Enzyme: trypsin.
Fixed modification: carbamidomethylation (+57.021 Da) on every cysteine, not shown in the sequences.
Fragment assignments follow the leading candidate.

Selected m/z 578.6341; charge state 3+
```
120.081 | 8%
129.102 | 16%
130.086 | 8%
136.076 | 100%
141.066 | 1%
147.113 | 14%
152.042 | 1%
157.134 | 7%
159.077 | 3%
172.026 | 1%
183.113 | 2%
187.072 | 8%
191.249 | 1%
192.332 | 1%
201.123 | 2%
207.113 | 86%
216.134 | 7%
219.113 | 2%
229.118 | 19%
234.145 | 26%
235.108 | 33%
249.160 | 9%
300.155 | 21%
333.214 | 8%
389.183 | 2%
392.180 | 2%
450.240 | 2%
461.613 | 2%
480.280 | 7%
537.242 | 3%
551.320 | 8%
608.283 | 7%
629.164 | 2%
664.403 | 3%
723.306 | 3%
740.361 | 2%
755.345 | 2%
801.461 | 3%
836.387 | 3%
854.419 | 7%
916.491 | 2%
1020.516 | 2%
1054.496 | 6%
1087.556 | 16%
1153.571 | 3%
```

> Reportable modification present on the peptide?
No, there is none to report.

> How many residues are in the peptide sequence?
Residues: 16.

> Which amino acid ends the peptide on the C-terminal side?
Lysine (K)

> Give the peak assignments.
136.08 immonium Y; 207.11 a2; 235.11 b2; 234.15 y2; 300.16 int(LDA); 229.12 int(LD); 129.10 y1-H2O; 1087.56 y10; 147.11 y1; 551.32 y5; 120.08 immonium F; 333.21 y3; 130.09 y1-NH3; 187.07 int(DA); 216.13 y2-H2O; 480.28 y4; 801.46 y7; 664.40 y6; 159.08 int(DA-CO); 201.12 int(LD-CO); 916.49 y8; 392.18 int(YLD); 219.11 int(AF)

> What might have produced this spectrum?
AYLDALGNDHIAFVSK - 0.99

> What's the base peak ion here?
The ion observed at m/z 136.076 is immonium Y. It represents the immonium ion of tyrosine.

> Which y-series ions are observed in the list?
y1, y2, y3, y4, y5, y6, y7, y8 and y10.

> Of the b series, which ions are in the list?
b2.